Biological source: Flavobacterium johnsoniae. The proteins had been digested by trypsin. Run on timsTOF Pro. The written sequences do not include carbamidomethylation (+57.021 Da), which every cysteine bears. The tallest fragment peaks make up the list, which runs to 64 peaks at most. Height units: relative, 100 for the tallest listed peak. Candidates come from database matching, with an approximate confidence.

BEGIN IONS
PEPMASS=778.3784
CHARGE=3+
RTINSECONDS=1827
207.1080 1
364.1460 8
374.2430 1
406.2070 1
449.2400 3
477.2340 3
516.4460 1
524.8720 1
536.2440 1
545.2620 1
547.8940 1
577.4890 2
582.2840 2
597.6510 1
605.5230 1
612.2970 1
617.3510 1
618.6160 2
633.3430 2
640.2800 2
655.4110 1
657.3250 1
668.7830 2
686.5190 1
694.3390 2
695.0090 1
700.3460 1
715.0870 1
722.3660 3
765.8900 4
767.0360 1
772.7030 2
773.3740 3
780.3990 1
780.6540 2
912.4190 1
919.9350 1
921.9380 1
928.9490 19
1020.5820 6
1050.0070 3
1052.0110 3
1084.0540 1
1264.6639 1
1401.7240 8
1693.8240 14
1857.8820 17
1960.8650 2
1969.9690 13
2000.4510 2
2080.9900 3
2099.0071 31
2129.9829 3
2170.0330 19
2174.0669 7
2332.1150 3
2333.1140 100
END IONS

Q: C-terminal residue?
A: K (lysine).

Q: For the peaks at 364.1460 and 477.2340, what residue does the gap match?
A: Between the peaks lies a gap of 113.0880, matching leucine or isoleucine (L/I), for which the residue mass is 113.0841.

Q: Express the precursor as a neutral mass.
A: Using (m/z − 1.00728) × 3, the mass is 2332.113 Da.

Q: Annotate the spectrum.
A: y4 = 374.2430; y10 = 1020.5820; y12 +ED = 1264.6639; y13 +H = 1401.7240; y14(2+) +E = 765.8900; y15 +Y = 1693.8240; y16(2+) +Y = 928.9490; y17 +I = 1969.9690; y17(3+) = 657.3250; y18 +E = 2099.0071; y18(2+) = 1050.0070; y18(3+) = 700.3460; y19 +A = 2170.0330; b3 +YAE = 364.1460; b4 +I = 477.2340; b18 = 2129.9829; y16-18(2+) = 919.9350; y18-18 = 2080.9900; a4 = 449.2400; parent-17(3+) = 772.7030; parent = 2333.1140

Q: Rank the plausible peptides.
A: YAEIYYEHEDGKINYAGLGK
Posterior probability: 99%